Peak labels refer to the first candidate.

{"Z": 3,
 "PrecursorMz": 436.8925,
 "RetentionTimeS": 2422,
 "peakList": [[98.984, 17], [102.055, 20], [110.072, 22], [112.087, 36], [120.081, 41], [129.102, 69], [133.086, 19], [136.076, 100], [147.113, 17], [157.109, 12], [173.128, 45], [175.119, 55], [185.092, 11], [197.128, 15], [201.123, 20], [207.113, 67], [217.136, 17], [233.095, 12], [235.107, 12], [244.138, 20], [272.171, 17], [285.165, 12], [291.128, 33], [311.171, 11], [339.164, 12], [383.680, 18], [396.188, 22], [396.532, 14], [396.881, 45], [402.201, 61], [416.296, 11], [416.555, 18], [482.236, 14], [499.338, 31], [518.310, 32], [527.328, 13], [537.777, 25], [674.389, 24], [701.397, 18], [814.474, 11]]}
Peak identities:
| m/z | ion |
|---|---|
| 175.119 | y1 +R |
| 499.338 | y4 +PVK |
| 701.397 | y6 +SD |
| 814.474 | y7 +L |
| 537.777 | y9++ +EM |
| 235.107 | b2 +AY |
| 157.109 | y1-H2O |
| 207.113 | a2 |
| 102.055 | imm(E) |
| 112.087 | imm(R-NH3) |
| 136.076 | imm(Y) |
Peptide: AYEMLSDPVKR
Conf.: high
Modifications: none | Chemical formula: C57H93N15O18S | Monoisotopic mass: 1307.6544 Da | Explained intensity: 36% | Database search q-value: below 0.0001 | Source protein: DnaJ homolog subfamily C member 2 (DNAJC2, Q99543) | Position in protein: 144-154 | Taxon: Homo sapiens | Measured neutral mass: 1307.656 Da

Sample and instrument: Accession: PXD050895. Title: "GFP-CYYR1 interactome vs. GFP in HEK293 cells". Species: Homo sapiens. The proteins underwent trypsin digestion. Fragmentation: HCD; instrument: Q Exactive HF-X.